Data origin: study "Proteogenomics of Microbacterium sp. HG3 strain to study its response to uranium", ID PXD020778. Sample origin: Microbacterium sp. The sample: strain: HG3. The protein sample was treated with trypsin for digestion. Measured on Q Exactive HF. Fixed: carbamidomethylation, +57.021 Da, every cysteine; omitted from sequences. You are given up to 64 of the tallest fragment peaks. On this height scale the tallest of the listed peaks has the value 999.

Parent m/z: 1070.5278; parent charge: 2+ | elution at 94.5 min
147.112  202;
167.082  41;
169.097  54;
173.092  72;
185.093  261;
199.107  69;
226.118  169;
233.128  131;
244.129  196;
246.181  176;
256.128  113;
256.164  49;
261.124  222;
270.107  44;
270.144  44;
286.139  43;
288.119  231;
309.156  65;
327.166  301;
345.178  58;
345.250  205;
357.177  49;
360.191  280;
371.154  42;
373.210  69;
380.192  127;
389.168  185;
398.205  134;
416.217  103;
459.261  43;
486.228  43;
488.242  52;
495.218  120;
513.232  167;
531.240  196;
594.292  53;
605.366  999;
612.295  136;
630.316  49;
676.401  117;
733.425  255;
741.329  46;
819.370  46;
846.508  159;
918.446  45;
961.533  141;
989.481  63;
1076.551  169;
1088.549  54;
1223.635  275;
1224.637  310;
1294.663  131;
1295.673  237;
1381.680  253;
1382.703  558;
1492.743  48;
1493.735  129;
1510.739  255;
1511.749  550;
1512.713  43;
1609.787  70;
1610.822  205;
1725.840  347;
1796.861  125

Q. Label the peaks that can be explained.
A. 147.11 y(1) +K | 246.18 y(2) +V | 345.25 y(3) +V | 605.37 y(5) +PY | 676.40 y(6) +A | 733.43 y(7) +G | 846.51 y(8) +L | 961.53 y(9) +D | 1076.55 y(10) +D | 1223.64 y(11) +F | 1294.66 y(12) +A | 1510.74 y(14) +ES | 244.13 b(3) +AAT | 345.18 b(4) +T | 416.22 b(5) +A | 531.24 b(6) +D | 630.32 b(7) +V | 1492.74 y(14)-H2O | 226.12 b(3)-H2O | 327.17 b(4)-H2O | 398.21 b(5)-H2O | 513.23 b(6)-H2O | 612.30 b(7)-H2O | 169.10 int. AP | 173.09 int. AT | 233.13 int. PY-CO | 261.12 int. PY | 270.11 int. TAD-H2O | 286.14 int. ADV | 288.12 int. TAD | 357.18 int. DLGA | 360.19 int. PYV | 389.17 int. TTAD | 459.26 int. PYVV | 1224.64 y(11) isotope

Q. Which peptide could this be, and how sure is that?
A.
- AATTADVESAFDDLGAPYVVK 99%

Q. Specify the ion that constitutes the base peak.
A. m/z 605.366, ion y(5), the last 5 residues (PYVVK), charge 1+.

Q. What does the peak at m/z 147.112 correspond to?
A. The ion y(1) gives the peak at m/z 147.112; it corresponds to the last residue (K), charge 1+.

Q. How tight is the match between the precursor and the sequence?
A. Against the calculated m/z of 1070.5259, the error is +1.8 ppm.